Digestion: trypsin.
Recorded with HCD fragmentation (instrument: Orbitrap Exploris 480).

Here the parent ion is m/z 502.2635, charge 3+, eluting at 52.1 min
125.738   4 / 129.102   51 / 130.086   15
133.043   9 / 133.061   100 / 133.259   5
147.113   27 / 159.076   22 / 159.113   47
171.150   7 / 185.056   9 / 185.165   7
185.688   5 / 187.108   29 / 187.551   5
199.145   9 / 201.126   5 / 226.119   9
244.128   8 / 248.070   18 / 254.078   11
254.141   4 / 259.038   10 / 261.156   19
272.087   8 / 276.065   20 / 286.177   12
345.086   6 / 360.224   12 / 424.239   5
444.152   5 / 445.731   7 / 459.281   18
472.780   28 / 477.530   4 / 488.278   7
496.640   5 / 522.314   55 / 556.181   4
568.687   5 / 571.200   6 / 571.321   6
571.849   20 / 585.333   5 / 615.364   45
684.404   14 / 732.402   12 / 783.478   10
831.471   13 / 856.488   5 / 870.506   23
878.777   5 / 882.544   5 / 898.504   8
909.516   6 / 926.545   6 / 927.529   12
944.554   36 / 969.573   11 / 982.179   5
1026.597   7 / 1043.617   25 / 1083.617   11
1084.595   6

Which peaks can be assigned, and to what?
y1 +K at 147.113, y2 +N at 261.156, y3 +V at 360.224, y6 +RTD at 732.402, y7 +V at 831.471, y8 +L at 944.554, y8(2+) at 472.780, y9 +V at 1043.617, y9(2+) at 522.314, y10(2+) +V at 571.849, y11(2+) +S at 615.364, b2 +DC(+57.02) at 276.065, y1-18 at 129.102, y1-17 at 130.086, y2-17 at 244.128, y8-18 at 926.545, y8-17 at 927.529, y9-17 at 1026.597, b3-18 at 345.086, b4-18 at 444.152, a2 at 248.070, int(SV-28) at 159.113, int(VV-28) at 171.150, int(SV) at 187.108, int(VV) at 199.145, int(SVV) at 286.177, immonium C(cam) at 133.043

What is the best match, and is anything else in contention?
DC(+57.02)SVVLVRTDVNK
ID confidence: confident, 99%
Lower-ranked matches: n/a

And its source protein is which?
Uncharacterized protein LOC113498449 (LOC113498449, A0A7E5W0W7), residues 1143 to 1155.

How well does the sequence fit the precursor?
A theoretical m/z of 502.2645 puts the error at -1.9 ppm.

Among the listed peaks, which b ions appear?
b2.

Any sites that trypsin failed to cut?
1 missed: after R8.